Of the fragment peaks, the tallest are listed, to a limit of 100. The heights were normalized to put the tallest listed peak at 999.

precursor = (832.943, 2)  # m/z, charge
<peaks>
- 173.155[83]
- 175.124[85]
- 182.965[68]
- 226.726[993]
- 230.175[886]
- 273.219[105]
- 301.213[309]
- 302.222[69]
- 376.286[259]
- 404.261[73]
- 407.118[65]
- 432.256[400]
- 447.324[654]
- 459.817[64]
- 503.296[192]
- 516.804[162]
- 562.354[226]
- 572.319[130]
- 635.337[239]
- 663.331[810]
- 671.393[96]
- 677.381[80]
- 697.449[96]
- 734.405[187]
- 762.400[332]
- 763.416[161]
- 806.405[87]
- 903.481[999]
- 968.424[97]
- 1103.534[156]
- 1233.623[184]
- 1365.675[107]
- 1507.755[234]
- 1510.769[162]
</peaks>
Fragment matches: 376.286 is y1+; 447.324 is y2+; 562.354 is y3+; 677.381 is y4+; 903.481 is y6+; 1233.623 is y9+; 301.213 is b1+; 432.256 is b2+; 503.296 is b3+; 663.331 is b4+; 762.400 is b5+; 1103.534 is b8+; 273.219 is a1+; 404.261 is a2+; 635.337 is a4+; 734.405 is a5+; 230.175 is tag ion; 302.222 is b1+ iso1; 763.416 is b5+ iso1
Possible sequences:
1. [TMT6plex]-AMAC[Carbamidomethyl]VPEDDAK[TMT6plex] - 99%
Molecular formula: C64[13C]8H119N15[15N]2O23S2 | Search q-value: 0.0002 | Residues the ladder does not order: P6-E7

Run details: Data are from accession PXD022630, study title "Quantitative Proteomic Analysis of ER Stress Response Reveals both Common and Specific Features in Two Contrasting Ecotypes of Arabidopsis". This sample is of Arabidopsis thaliana origin. Recorded for this sample: material: whole seedlings. Enzymatic digestion was performed using trypsin. Mass spectrometer Q Exactive, fragmentation HCD.